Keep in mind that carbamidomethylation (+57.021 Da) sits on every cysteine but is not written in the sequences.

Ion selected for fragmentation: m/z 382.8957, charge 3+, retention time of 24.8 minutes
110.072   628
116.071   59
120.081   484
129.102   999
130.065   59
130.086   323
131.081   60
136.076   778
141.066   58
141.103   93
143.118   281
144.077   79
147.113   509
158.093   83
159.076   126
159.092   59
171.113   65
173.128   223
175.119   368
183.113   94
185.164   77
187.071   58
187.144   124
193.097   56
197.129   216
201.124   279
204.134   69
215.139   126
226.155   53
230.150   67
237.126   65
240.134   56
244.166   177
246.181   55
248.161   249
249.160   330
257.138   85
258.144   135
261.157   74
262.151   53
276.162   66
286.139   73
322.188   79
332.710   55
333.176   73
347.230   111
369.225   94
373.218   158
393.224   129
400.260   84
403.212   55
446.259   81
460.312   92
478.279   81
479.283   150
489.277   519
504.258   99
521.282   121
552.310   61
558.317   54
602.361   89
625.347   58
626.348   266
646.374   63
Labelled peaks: 147.113 is y1, 248.161 is y2, 347.230 is y3, 460.312 is y4, 646.374 is y6, 400.260 is b4, 558.317 is b6, 129.102 is y1-H2O, 130.086 is y1-NH3, 230.150 is y2-H2O, 116.071 is y2-NH3++
Proposed peptides:
  KISATGELVTK 99%
Mods: none
Calculated mass: 1145.6656 Da
Precursor mass error: -0.3 ppm
Backbone bonds with an ion: 7 of 10
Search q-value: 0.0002
Organism: Tenebrio molitor
Precursor neutral mass: 1145.665 Da
Order taken from the database: K1-A4

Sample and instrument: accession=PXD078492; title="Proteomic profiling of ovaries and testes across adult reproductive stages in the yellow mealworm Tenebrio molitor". The sample comes from Tenebrio molitor. The study profiles the proteomes of adult yellow mealworm gonads to follow reproductive ageing. Ovaries and testes were taken from one eclosion cohort at 1, 20 and 50 days after eclosion: newly emerged adults, peak oviposition and post-peak. Experimental condition: material: ovary; time: 1 days post-eclosion. The enzyme used for digestion was trypsin. Mass spectrometer Q Exactive HF, fragmentation HCD.